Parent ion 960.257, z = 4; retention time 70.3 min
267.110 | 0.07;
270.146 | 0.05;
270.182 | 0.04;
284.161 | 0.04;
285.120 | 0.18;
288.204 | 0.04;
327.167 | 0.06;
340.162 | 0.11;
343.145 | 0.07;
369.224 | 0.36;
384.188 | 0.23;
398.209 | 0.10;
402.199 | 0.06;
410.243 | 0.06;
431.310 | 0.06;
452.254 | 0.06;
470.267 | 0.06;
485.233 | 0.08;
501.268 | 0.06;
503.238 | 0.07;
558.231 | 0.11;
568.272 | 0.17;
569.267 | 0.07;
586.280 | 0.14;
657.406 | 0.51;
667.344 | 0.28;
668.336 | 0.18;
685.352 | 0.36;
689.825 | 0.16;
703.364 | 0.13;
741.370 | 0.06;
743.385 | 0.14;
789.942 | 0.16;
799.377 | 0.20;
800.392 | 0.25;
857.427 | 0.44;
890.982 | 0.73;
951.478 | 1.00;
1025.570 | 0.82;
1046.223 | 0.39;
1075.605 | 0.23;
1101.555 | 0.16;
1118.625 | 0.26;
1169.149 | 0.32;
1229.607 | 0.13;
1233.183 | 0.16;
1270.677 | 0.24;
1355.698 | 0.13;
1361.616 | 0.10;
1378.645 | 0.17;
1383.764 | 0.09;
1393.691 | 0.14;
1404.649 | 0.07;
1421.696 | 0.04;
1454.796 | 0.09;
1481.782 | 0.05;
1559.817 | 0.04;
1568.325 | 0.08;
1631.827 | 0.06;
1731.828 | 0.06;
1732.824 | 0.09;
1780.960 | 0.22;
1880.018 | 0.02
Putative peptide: NTSVTTVPNMSQLQTSVGIVPTQAIATGPTADPEKRK 90%
PTMs: none | Calculated mass: 3836.9942 Da | Cleavages seen: 13 of 36 | Order taken from the database: N1-V4, T5-V7, P8-L13, S16-V17, G18-I19, P21-Q23, A26-D32, P33-E34, K35-K37
Labelled peaks:
- PTA internal, 270.146
- VGI internal, 270.182
- b3-H2O, 285.120
- PTQ internal, 327.167
- PNM internal, 343.145
- b4-H2O, 384.188
- b4, 402.199
- y3, 431.310
- b5-H2O, 485.233
- b6-H2O, 586.280
- y5, 657.406
- b7-H2O, 685.352
- b7, 703.364
- y17 2+, 890.982
- y20 2+, 1025.570
- y22 2+, 1118.625
- y23 2+, 1169.149
- y24 2+, 1233.183
- y12, 1270.677
- y13, 1383.764
- y14, 1454.796
- y30-NH3 2+, 1559.817
- y30 2+, 1568.325
- y17, 1780.960
- y18, 1880.018
Further peaks fit a co-eluting peptide: MIQNQNAAFQPNQYQMLGGPGGYPPR (3+, m/z 959.79): y3 369.224, y7 743.385, y9 857.427, y11 1101.555, y12 1229.607, y16 1731.828

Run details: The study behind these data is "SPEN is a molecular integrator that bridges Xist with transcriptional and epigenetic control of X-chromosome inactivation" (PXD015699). Origin (species): Mus musculus. Sample conditions: material: nuclear extract; extract: GFP-trap immunoprecipitate. enzyme=trypsin. The mass spectrometer used was Q Exactive HF-X, with HCD as the fragmentation method.